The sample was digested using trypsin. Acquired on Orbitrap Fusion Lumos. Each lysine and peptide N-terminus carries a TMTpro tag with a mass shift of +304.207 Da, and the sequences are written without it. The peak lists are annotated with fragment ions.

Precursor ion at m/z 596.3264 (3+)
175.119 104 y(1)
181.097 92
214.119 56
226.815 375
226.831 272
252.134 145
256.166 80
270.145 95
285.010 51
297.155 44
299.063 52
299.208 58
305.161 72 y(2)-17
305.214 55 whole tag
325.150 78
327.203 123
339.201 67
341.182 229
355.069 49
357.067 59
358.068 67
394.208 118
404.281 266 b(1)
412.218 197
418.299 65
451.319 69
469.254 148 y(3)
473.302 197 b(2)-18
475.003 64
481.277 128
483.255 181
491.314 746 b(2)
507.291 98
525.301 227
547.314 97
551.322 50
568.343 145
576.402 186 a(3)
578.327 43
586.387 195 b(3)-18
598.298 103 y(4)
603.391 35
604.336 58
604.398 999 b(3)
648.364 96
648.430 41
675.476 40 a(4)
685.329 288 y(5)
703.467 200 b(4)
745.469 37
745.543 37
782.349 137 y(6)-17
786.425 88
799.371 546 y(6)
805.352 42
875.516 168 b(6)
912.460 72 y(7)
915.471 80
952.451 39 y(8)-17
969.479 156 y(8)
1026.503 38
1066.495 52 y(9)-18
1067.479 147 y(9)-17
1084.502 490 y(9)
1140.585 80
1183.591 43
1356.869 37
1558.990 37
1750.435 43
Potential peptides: {"VSLVN(deam)GLNSEFFR": 0.99}
Modifications: deamidation on N5
Elemental formula: C75[13C]7H128N18[15N]2O24
Theoretical neutral mass: 1785.9586 Da
Mass error: -0.7 ppm
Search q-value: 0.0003
From protein: Porin (Bd0574, Q6MQA4)
Location: 226-238
Protein's organism: Bdellovibrio bacteriovorus
Precursor neutral mass: 1785.957 Da
Residues the ladder does not order: none